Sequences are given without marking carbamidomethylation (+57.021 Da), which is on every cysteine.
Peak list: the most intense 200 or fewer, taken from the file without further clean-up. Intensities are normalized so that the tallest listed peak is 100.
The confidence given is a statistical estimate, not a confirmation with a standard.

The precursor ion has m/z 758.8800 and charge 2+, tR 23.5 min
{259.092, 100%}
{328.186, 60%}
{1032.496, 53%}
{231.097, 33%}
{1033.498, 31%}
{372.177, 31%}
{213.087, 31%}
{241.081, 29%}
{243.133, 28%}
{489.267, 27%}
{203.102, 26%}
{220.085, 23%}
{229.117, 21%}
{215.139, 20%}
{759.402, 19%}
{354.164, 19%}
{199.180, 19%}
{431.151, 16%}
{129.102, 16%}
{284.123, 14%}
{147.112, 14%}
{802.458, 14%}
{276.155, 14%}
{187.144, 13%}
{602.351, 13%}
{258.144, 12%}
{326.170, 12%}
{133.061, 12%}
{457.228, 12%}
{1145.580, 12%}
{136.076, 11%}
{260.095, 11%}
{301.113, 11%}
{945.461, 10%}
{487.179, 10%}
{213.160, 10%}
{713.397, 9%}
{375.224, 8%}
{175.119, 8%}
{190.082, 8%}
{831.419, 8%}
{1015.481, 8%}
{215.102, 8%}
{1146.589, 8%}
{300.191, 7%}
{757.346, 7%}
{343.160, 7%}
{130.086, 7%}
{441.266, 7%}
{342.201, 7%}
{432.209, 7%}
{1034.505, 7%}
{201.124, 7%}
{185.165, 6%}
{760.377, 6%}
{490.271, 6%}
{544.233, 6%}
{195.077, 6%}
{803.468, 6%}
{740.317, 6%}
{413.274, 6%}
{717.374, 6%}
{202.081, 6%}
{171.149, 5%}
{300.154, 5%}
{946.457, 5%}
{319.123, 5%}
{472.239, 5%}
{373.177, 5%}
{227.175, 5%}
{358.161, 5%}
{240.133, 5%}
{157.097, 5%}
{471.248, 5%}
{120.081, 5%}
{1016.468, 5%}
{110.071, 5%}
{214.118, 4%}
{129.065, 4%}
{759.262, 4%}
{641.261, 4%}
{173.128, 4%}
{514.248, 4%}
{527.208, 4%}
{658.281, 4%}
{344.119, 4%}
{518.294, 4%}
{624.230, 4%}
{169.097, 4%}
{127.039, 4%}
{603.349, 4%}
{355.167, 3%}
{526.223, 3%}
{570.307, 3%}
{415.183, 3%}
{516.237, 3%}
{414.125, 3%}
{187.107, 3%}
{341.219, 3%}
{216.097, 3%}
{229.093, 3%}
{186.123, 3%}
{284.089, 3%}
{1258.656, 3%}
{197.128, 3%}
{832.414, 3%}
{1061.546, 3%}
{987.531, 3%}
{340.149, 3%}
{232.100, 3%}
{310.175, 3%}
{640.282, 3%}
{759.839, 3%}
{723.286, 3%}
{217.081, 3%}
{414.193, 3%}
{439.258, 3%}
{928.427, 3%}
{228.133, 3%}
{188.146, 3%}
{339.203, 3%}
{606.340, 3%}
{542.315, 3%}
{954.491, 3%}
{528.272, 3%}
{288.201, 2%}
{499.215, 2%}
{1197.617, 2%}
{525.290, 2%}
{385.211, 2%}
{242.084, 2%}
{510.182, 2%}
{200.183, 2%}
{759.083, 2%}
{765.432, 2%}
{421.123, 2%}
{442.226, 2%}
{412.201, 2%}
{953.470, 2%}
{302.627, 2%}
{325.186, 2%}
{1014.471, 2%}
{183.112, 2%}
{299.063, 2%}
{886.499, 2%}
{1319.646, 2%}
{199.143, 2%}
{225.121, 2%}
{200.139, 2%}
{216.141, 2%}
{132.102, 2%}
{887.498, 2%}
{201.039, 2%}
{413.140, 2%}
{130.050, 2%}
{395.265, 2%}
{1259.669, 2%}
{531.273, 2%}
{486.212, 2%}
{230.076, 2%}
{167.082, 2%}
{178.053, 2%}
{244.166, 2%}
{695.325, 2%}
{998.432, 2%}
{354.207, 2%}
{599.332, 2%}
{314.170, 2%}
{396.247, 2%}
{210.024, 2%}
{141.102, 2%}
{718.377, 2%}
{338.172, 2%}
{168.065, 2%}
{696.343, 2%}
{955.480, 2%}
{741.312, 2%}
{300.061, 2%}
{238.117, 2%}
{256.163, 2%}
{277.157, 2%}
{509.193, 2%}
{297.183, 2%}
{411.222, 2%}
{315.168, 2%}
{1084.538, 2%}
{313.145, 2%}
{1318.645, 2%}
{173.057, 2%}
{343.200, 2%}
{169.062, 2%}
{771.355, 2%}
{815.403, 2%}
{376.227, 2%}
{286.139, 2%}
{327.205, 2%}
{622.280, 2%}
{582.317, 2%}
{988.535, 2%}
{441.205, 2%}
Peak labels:
| m/z | ion |
|---|---|
| 147.112 | y(1)+ |
| 276.155 | y(2)+ |
| 375.224 | y(3)+ |
| 489.267 | y(4)+ |
| 602.351 | y(5)+ |
| 717.374 | y(6)+ |
| 831.419 | y(7)+ |
| 945.461 | y(8)+ |
| 1032.496 | y(9)+ |
| 1145.580 | y(10)+ |
| 1258.656 | y(11)+ |
| 259.092 | b(2)+ |
| 372.177 | b(3)+ |
| 129.102 | y(1)-H2O+ |
| 130.086 | y(1)-NH3+ |
| 258.144 | y(2)-H2O+ |
| 472.239 | y(4)-NH3+ |
| 928.427 | y(8)-NH3+ |
| 241.081 | b(2)-H2O+ |
| 354.164 | b(3)-H2O+ |
| 231.097 | a(2)+ |
| 315.168 | internal-ISN |
| 327.205 | internal-INV |
| 343.160 | internal-NDI |
| 344.119 | internal-NND |
| 431.151 | internal-SNND |
| 442.226 | internal-DINV |
| 232.100 | a(2)+ M+1 |
| 242.084 | b(2)-H2O+ M+1 |
| 260.095 | b(2)+ M+1 |
| 277.157 | y(2)+ M+1 |
| 355.167 | b(3)-H2O+ M+1 |
| 373.177 | b(3)+ M+1 |
| 376.227 | y(3)+ M+1 |
| 490.271 | y(4)+ M+1 |
| 603.349 | y(5)+ M+1 |
| 718.377 | y(6)+ M+1 |
| 946.457 | y(8)+ M+1 |
| 1033.498 | y(9)+ M+1 |
| 1034.505 | y(9)+ M+2 |
| 1146.589 | y(10)+ M+1 |
| 1259.669 | y(11)+ M+1 |
Possible sequences:
  EELISNNDINVEK 99%
PTMs: none
Chemical formula: C63H105N17O26
Precursor mass error: +2.5 ppm
Intensity explained: 40%
Bonds covered: 11 of 12
Species: Plasmodium falciparum
Neutral mass: 1515.745 Da
Residues the ladder does not order: none

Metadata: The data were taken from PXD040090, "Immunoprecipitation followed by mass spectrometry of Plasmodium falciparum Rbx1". Sample: Plasmodium falciparum 3D7. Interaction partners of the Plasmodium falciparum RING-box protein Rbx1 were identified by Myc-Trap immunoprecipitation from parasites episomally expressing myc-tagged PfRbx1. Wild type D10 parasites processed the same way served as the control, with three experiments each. The sample: treatment: Myc-Trap immunoprecipitation; extract: anti-Myc immunoprecipitate eluate. The enzyme used for digestion was trypsin. Instrument = Q Exactive HF; fragmentation = HCD.